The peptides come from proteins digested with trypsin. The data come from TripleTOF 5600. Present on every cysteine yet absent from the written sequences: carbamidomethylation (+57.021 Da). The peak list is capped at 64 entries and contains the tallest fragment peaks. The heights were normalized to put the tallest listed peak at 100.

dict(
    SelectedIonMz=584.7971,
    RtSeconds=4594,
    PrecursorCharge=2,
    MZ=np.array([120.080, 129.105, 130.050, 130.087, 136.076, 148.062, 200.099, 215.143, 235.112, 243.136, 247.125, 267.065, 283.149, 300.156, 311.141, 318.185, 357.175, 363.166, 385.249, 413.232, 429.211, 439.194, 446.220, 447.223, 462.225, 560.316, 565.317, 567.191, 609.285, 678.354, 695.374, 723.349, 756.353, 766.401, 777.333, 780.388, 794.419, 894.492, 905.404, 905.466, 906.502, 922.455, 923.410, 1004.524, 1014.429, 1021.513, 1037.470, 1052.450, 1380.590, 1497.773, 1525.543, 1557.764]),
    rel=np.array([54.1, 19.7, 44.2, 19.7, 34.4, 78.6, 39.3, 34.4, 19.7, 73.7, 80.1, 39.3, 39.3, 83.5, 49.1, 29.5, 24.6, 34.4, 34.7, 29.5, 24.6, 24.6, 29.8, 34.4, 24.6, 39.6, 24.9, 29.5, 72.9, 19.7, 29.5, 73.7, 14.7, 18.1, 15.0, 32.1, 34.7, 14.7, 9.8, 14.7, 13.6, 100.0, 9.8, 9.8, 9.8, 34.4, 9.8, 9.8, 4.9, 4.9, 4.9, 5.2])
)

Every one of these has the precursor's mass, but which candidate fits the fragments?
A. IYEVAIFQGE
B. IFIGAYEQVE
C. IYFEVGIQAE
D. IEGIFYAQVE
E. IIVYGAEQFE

Best fit: D
Matching the b and y ions to the spectrum gives 1 for A, 4 for B, 1 for C, 11 for D and 1 for E.

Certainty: 0.98
Annotation: y1 148.062; y2 247.125; y4 446.220; y5 609.285; y6 756.353; b2 243.136; b3 300.156; b4 413.232; b5 560.316; b7 794.419; b8 922.455; y1-H2O 130.050; y3-H2O 357.175; b9-NH3 1004.524; a2 215.143; internal YAQ 363.166; internal EGIF 447.223; imm. F 120.080; imm. Y 136.076